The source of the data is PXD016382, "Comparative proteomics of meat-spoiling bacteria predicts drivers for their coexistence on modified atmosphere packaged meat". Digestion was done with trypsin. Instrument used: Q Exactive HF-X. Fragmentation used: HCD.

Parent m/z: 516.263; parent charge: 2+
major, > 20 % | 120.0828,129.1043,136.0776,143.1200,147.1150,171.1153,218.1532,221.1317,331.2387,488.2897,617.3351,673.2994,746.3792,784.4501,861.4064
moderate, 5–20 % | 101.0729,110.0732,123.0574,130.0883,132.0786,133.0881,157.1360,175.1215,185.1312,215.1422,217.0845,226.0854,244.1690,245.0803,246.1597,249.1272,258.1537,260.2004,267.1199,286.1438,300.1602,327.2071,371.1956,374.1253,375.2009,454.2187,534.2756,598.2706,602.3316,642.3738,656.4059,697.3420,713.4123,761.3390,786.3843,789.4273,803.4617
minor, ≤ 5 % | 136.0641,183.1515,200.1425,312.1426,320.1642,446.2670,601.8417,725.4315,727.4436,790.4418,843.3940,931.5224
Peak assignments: 175.12 y1 | 246.16 y2 | 375.20 y3 | 488.29 y4 | 617.34 y5 | 746.38 y6 | 861.41 y7 | 171.12 b2 | 286.14 b3 | 843.39 y7-H2O | 143.12 a2 | 374.13 internal-DEE
Top candidate: GIDEEIEAR
Match confidence: 99%
Formula: C42H70N12O18
Calculated monoisotopic mass: 1030.4931 Da
Intensity explained: 33%
Bonds covered: 7 of 8
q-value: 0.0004